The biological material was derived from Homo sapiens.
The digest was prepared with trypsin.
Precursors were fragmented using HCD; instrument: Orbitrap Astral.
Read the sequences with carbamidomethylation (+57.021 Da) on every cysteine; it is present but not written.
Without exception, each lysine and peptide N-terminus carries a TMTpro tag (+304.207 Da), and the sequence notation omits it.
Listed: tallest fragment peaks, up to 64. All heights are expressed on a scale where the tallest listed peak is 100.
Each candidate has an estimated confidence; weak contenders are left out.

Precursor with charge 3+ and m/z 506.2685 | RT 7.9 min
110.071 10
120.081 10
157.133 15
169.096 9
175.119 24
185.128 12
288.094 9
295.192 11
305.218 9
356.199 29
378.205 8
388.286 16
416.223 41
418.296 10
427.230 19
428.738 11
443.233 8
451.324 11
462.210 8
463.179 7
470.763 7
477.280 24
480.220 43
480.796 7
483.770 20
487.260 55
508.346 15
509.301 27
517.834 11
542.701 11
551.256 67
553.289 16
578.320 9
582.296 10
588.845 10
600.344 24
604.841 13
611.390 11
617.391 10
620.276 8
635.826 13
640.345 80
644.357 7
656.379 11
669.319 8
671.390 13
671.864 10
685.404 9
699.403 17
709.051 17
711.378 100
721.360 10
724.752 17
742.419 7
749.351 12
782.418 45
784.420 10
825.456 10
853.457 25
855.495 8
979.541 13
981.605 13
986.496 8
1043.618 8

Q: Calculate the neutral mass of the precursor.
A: The value is 1515.784 Da, the product of (m/z − 1.00728) and 3.

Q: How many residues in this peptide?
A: The peptide is 12 residues long.

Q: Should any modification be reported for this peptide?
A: Yes, modified as follows: oxidation on M11.

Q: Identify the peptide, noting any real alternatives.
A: FGMAAALAGTM[Oxidation]R
Est. probability: 0.99

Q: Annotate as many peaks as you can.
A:
- 120.08: imm. F
- 175.12: y1
- 416.22: y4-CH4SO
- 462.21: y4-H2O
- 480.22: y4
- 487.26: y5-CH4SO
- 509.30: b2
- 551.26: y5
- 600.34: y6-CH4SO
- 640.35: b3
- 711.38: b4
- 742.42: y8-CH4SO
- 782.42: b5
- 825.46: a6
- 853.46: b6

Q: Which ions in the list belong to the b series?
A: b2, b3, b4, b5 and b6.

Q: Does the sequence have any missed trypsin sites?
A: No missed cleavages.